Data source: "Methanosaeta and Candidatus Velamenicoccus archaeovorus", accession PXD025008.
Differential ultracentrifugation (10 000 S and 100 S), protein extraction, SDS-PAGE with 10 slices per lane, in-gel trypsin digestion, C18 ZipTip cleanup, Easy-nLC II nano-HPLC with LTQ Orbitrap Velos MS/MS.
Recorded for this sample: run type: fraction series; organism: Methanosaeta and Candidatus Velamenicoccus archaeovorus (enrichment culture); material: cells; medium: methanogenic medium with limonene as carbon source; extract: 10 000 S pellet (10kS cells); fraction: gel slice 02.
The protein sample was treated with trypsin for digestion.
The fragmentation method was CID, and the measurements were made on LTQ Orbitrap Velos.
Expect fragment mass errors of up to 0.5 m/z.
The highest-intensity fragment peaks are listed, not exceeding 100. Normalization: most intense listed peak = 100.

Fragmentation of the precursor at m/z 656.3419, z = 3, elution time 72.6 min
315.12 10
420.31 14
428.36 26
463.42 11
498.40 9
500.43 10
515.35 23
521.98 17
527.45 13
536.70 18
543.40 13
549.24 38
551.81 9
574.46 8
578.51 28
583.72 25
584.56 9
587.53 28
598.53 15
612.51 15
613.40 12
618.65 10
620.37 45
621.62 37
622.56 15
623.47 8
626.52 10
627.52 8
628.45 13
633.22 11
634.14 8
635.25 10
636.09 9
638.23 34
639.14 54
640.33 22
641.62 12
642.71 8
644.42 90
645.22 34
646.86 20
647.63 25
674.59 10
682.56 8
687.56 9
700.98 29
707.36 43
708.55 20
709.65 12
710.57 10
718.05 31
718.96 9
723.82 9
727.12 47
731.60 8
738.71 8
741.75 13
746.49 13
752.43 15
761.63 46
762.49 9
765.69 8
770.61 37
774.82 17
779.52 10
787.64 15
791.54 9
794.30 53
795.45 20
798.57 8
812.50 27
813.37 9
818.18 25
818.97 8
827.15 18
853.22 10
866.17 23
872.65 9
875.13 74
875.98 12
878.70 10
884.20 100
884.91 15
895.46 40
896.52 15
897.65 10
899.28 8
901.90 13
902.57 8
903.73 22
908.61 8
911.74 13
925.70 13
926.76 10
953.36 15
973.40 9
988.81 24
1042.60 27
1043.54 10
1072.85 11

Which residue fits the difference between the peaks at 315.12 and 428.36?
The match is leucine or isoleucine (L/I): gap 113.24, residue mass 113.08.

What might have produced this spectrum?
SLNLSPTVLFTSSAESWK (0.99)

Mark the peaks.
315.12 b3; 420.31 y3; 428.36 b4; 463.42 b9++; 515.35 b5; 521.98 y9++; 549.24 y4; 578.51 y10++ or b11-H2O++; 587.53 b11++; 620.37 y5; 674.59 b13++; 707.36 y6; 708.55 y6 13C; 727.12 y13++; 770.61 y14++; 794.30 y7; 812.50 b8; 813.37 b8 13C; 818.18 b16++ or y15-H2O++; 827.15 y15++; 884.20 y16++; 895.46 y8; 896.52 y8 13C; 1042.60 y9; 1043.54 y9 13C